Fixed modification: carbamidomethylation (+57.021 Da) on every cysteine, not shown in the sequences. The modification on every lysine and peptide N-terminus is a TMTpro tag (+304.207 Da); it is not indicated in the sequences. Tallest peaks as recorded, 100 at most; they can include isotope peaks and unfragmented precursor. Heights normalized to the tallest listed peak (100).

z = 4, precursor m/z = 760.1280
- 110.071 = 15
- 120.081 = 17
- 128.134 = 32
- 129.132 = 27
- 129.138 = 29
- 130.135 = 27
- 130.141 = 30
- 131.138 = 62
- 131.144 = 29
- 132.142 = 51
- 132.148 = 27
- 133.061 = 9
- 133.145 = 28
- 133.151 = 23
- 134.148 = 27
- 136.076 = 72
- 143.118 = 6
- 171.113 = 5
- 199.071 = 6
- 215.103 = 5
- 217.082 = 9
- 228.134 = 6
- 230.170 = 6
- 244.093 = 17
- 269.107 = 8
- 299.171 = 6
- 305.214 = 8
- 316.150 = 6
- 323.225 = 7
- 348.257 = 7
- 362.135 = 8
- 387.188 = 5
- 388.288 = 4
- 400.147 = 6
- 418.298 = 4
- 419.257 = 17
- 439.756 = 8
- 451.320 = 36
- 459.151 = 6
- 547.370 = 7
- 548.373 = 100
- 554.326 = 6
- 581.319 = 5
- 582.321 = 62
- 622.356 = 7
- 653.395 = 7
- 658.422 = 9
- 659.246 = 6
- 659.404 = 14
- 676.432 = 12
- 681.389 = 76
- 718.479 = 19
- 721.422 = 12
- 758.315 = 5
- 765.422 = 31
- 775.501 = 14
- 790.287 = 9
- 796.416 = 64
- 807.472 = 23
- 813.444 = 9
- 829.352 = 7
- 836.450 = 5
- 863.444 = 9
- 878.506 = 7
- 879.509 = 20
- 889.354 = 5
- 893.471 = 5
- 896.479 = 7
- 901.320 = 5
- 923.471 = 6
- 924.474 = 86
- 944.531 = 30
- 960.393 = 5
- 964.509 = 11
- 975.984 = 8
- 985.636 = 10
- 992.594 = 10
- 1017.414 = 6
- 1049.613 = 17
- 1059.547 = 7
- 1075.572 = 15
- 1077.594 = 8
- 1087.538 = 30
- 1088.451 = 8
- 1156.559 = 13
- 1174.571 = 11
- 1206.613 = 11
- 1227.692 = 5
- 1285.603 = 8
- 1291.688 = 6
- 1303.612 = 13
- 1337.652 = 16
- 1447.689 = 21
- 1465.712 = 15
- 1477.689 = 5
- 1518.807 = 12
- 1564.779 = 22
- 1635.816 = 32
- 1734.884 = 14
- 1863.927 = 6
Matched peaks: 110.071 [imm H], 128.134 [reporter], 129.132 [reporter], 129.138 [reporter], 130.135 [reporter], 130.141 [reporter], 131.138 [reporter], 131.144 [reporter], 132.142 [reporter], 132.148 [reporter], 133.145 [reporter], 133.151 [reporter], 134.148 [reporter], 136.076 [imm Y], 143.118 [VA-CO internal], 171.113 [VA internal], 199.071 [SE-H2O internal], 215.103 [VD internal], 217.082 [SE internal], 228.134 [VQ internal], 244.093 [DQ internal], 269.107 [MH internal], 299.171 [AVQ internal], 305.214 [cleaved tag], 316.150 [SEV internal], 387.188 [SEVA internal], 400.147 [MMH internal], 419.257 [b1], 451.320 [y1], 548.373 [y2], 554.326 [a2], 582.321 [b2], 653.395 [a3], 658.422 [y3-H2O], 659.404 [y3-NH3], 676.432 [y3], 681.389 [b3], 796.416 [b4], 807.472 [y4], 896.479 [a5], 923.471 [y13-H2O²⁺], 924.474 [b5], 944.531 [y5], 975.984 [y14²⁺], 1059.547 [a6], 1075.572 [y6], 1087.538 [b6], 1156.559 [b7-H2O], 1174.571 [b7], 1206.613 [y7], 1285.603 [b8-H2O], 1303.612 [b8], 1337.652 [y8], 1465.712 [y9], 1564.779 [y10], 1635.816 [y11], 1734.884 [y12], 1863.927 [y13]
Peptide: NYVDQYSEVAVQMMMHMQPK
Confidence in the match: 99%
Monoisotopic mass: 3036.4827 Da | Explained intensity: 78% | Bonds covered: 19 of 19

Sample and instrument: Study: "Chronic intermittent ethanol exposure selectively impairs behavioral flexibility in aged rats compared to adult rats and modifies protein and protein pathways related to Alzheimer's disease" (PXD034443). organism=Rattus norvegicus. Recorded for this sample: material: hippocampus; time: aged (70 weeks old at start); tmt mix: ethanol gavage and water gavage rats; fraction: 11. Digested with trypsin. Mass spectrometer: Q Exactive HF.